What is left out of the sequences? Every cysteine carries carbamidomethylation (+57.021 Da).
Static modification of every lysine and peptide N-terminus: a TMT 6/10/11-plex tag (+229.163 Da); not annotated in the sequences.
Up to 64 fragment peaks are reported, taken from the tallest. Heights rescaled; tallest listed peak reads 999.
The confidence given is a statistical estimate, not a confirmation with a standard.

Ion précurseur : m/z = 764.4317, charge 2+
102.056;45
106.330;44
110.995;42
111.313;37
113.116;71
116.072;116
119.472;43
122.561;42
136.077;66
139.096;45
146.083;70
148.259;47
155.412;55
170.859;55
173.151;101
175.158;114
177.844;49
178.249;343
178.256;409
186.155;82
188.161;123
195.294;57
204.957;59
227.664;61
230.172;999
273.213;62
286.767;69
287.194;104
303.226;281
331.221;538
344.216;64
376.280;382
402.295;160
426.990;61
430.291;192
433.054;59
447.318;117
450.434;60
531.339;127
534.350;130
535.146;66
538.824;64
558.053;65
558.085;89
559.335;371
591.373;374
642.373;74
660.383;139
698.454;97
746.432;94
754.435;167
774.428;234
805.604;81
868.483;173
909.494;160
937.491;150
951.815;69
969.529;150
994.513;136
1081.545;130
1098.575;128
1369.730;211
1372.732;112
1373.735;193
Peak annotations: 376.280 is y1+ +K | 447.318 is y2+ +A | 534.350 is y3+ +S | 591.373 is y4+ +G | 754.435 is y5+ +Y | 868.483 is y6+ +N | 969.529 is y7+ +T | 1098.575 is y8+ +E | 331.221 is b1+ +T | 430.291 is b2+ +V | 559.335 is b3+ +E | 660.383 is b4+ +T | 774.428 is b5+ +N | 937.491 is b6+ +Y | 994.513 is b7+ +G | 1081.545 is b8+ +S | 642.373 is b4-H2O+ | 303.226 is a1+ | 402.295 is a2+ | 531.339 is a3+ | 746.432 is a5+ | 909.494 is a6+ | 102.056 is immonium E | 136.077 is immonium Y | 230.172 is whole tag
Best match: TVETNYGSAK
Confidence: secure
Modified residues: only the fixed ones
Calculated mass: 1526.8346 Da
Error: +9.3 ppm
Explained intensity: 61%
Bond coverage: 9 of 9
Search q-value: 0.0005
Source protein: Pyridinium-3,5-bisthiocarboxylic acid mononucleotide nickel insertion protein (larC, B8G2K7)
Protein positions: 339-348
Organism: Desulfitobacterium hafniense
Cleavage: one end was not made by the enzyme

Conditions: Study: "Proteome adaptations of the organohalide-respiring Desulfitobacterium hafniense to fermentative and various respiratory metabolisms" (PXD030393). The biological source of the sample is Desulfitobacterium hafniense DCB-2. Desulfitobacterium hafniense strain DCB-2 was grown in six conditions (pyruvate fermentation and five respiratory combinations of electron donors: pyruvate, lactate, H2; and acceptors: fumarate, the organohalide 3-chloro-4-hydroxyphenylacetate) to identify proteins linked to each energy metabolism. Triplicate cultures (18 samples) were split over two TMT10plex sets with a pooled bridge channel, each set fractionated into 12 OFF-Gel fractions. Sample conditions: strain: DCB-2; material: cells; extract: OFF-Gel peptide fraction; fraction: 06. The peptides result from digestion with trypsin. The peptide ions were fragmented by HCD; the mass spectrometer was Orbitrap Fusion Lumos.